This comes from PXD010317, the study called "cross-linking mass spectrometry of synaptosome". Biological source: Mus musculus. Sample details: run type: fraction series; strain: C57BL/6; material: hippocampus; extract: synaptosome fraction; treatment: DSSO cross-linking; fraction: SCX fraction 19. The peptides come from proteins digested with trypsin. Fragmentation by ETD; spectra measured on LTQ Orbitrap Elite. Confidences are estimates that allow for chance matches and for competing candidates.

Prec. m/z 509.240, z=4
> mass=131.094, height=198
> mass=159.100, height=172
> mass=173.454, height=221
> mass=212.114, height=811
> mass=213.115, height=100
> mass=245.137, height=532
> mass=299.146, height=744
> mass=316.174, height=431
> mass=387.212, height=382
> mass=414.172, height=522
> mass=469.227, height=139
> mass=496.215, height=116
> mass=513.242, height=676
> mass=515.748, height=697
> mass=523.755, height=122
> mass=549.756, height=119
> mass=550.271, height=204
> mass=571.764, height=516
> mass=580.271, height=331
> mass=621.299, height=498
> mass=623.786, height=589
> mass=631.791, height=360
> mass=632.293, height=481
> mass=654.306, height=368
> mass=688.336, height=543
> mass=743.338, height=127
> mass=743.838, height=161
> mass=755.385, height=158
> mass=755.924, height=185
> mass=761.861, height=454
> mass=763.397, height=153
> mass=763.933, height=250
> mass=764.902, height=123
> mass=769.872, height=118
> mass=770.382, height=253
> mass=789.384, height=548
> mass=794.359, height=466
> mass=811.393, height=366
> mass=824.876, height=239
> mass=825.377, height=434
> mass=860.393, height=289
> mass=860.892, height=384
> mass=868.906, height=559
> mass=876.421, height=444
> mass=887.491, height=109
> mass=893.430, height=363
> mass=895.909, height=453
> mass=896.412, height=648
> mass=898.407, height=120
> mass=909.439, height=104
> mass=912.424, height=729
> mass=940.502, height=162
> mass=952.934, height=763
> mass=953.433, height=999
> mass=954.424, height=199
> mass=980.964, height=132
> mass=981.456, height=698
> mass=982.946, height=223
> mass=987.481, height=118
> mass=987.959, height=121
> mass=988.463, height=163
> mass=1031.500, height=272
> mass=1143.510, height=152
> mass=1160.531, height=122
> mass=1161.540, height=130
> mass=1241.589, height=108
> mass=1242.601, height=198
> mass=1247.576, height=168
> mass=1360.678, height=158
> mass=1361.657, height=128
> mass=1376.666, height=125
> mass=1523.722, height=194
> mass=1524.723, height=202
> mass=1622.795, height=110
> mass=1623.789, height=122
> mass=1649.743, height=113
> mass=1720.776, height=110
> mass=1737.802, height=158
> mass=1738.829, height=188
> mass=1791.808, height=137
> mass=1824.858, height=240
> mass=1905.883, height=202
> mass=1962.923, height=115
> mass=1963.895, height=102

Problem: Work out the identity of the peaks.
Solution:
- 131.094: z1
- 212.114: c2
- 213.115: c2 iso1
- 245.137: z2
- 299.146: c3
- 316.174: z3
- 387.212: z4
- 414.172: c4
- 513.242: c5
- 515.748: z9++
- 550.271: z5
- 571.764: c10++
- 580.271: z10++
- 621.299: c11++
- 623.786: z11++
- 654.306: z17+++
- 743.338: c13++
- 743.838: c13++ iso1
- 761.861: z13++
- 789.384: c7
- 794.359: z7
- 811.393: z14++
- 824.876: c14++
- 825.377: c14++ iso1
- 860.393: c15++
- 860.892: c15++ iso1
- 868.906: z15++
- 876.421: c8
- 893.430: z8
- 895.909: c16++
- 896.412: c16++ iso1
- 912.424: z16++
- 952.934: c17++
- 953.433: c17++ iso1
- 1031.500: z9+H
- 1241.589: c11
- 1247.576: z11+H
- 1523.722: z13+H
- 1524.723: z13+H iso1
- 1622.795: z14+H
- 1623.789: z14+H iso1
- 1824.858: z16+H

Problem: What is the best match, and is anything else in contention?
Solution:
* GHSDVYISEHVM(ox)PYAANK | secure

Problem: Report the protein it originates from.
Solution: Glutamate receptor ionotropic, NMDA 2A (Grin2a, P35436), residues 1418 to 1435.

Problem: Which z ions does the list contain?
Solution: z1, z2, z3, z4, z5, z7, z8, z9, z10, z11, z13, z14, z15, z16 and z17.